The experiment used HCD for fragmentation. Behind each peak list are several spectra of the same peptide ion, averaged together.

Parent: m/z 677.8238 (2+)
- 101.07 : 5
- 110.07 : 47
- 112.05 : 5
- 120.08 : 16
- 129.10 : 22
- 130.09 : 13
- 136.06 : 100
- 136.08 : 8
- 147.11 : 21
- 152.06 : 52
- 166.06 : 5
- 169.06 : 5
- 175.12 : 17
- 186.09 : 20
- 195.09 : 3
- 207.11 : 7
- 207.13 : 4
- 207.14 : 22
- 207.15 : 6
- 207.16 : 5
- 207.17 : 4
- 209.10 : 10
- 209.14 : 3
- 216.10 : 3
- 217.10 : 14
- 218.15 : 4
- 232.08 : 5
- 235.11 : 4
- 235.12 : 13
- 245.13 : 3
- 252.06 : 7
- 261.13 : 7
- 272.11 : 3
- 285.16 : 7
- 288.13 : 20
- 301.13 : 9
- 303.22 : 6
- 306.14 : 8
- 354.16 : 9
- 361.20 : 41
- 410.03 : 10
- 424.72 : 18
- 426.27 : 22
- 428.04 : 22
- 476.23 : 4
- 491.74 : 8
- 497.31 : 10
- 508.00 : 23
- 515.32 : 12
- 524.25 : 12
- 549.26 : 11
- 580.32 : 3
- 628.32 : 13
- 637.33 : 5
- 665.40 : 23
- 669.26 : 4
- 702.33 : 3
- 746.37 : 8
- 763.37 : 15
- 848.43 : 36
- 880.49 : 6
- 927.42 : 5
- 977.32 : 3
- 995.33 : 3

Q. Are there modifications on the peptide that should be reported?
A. Yes. What should be reported: phosphorylation on T12.

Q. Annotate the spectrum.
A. 147.11 = y1, 524.25 = y4, 763.37 = y7, 235.11 = b2, 306.14 = b3, 129.10 = y1-H2O, 130.09 = y1-NH3, 426.27 = y4-H3PO4, 497.31 = y5-H3PO4, 665.40 = y7-H3PO4, 880.49 = y9-H3PO4, 217.10 = b2-H2O, 288.13 = b3-H2O, 207.11 = a2, 101.07 = Imm-Q, 120.08 = Imm-F

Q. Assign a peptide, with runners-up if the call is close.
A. FSAASQPAAPVT[+79.9663]K
P(correct): 98%